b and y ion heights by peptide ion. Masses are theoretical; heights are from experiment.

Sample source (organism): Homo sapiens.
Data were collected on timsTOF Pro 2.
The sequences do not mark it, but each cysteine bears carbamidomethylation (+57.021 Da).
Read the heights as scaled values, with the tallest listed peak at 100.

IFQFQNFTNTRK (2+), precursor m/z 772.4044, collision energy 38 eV
[389.218, 50%] b3
[536.287, 64%] b4
[619.352, 77%] y5
[766.421, 14%] y6
[778.388, 46%] b6
[880.464, 58%] y7
[1008.522, 31%] y8
[1026.504, 78%] b8
[1155.591, 100%] y9
[1283.649, 53%] y10

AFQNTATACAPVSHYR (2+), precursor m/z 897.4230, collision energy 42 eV
[347.171, 23%] b3
[475.241, 49%] y3
[562.262, 44%] b5
[562.273, 100%] y4
[633.299, 81%] b6
[734.347, 80%] b7
[758.394, 34%] y6
[805.384, 39%] b8
[829.432, 12%] y7
[989.462, 21%] y8
[1060.499, 35%] y9
[1161.547, 13%] y10
[1232.573, 35%] b12
[1232.584, 11%] y11
[1333.632, 21%] y12
[1447.675, 10%] y13
[1456.664, 12%] b14
[1575.733, 10%] y14

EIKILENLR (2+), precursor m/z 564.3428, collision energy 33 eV
[243.134, 20%] b2
[288.203, 14%] y2
[402.246, 36%] y3
[484.313, 21%] b4
[531.289, 11%] y4
[644.373, 100%] y5
[757.457, 47%] y6
[885.552, 22%] y7

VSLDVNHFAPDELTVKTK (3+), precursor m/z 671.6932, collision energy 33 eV
[248.160, 100%] y2
[288.689, 28%] y5^2
[376.255, 53%] y3
[415.219, 65%] b4
[475.324, 83%] y4
[514.287, 64%] b5
[515.793, 41%] y9^2
[551.311, 47%] y10^2
[576.372, 64%] y5
[628.330, 45%] b6
[689.456, 35%] y6
[693.375, 33%] y12^2
[750.396, 53%] y13^2
[765.389, 60%] b7
[769.878, 78%] b14^2
[818.498, 68%] y7
[857.444, 55%] y15^2
[912.457, 29%] b8
[913.986, 59%] y16^2
[957.502, 94%] y17^2
[983.495, 37%] b9
[1030.578, 65%] y9
[1101.615, 50%] y10
[1248.683, 50%] y11
[1324.617, 67%] b12
[1385.742, 38%] y12

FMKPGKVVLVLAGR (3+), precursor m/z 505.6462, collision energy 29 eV
[303.178, 32%] y3
[416.262, 74%] y4
[477.827, 100%] y9^2
[500.804, 12%] b9^2
[515.330, 46%] y5
[618.911, 34%] y12^2
[628.414, 71%] y6
[689.380, 15%] b6
[727.482, 32%] y7

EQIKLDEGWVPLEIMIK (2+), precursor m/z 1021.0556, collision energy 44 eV
[258.108, 25%] b2
[371.193, 54%] b3
[391.237, 30%] y3
[504.321, 31%] y4
[612.372, 51%] b5
[633.364, 12%] y5
[727.398, 43%] b6
[843.501, 53%] y7
[856.441, 100%] b7
[913.463, 30%] b8
[942.569, 36%] y8
[1128.649, 65%] y9
[1185.670, 30%] y10
[1198.610, 57%] b10
[1429.740, 11%] y12
[1537.790, 26%] b13

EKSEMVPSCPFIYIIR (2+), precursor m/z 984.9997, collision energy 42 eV
[474.219, 87%] b4
[564.350, 80%] y4
[605.260, 78%] b5
[704.328, 69%] b6
[1265.671, 100%] y10
[1495.780, 24%] y12